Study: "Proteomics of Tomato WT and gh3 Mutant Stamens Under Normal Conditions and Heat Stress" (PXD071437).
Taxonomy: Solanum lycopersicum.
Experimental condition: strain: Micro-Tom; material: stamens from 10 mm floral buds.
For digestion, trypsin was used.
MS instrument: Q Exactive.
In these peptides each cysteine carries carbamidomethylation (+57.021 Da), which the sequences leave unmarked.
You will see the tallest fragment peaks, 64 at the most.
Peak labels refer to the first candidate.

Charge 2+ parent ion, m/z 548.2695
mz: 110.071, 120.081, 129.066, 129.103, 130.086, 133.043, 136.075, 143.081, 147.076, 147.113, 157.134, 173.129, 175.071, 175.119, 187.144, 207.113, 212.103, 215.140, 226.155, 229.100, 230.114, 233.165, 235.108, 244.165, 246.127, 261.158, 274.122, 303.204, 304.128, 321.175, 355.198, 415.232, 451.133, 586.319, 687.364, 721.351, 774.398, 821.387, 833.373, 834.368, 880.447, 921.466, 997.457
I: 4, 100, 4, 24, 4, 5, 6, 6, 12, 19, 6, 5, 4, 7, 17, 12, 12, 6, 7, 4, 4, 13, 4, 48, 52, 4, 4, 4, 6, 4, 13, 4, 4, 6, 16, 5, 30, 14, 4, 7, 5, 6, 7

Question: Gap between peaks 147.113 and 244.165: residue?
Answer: The spacing comes out at 97.052. That corresponds to proline (P), residue mass 97.053.

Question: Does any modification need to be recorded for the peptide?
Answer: The answer is no.

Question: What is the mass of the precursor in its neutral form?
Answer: Subtract 1.00728 from the m/z and multiply the result by 2: 1094.524 Da.

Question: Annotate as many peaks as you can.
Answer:
mz,ion
147.113,y1
244.165,y2
586.319,y6
687.364,y7
774.398,y8
921.466,y9
175.071,b2
129.103,y1-H2O
130.086,y1-NH3
226.155,y2-H2O
355.198,y3-H2O
304.128,b3-H2O
834.368,b9-H2O
147.076,a2
207.113,internal SF-CO
235.108,internal SF
120.081,F immonium

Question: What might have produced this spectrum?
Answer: SSFSTGGVEPK
ID confidence: 0.99
Also possible: none

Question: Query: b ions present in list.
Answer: b2.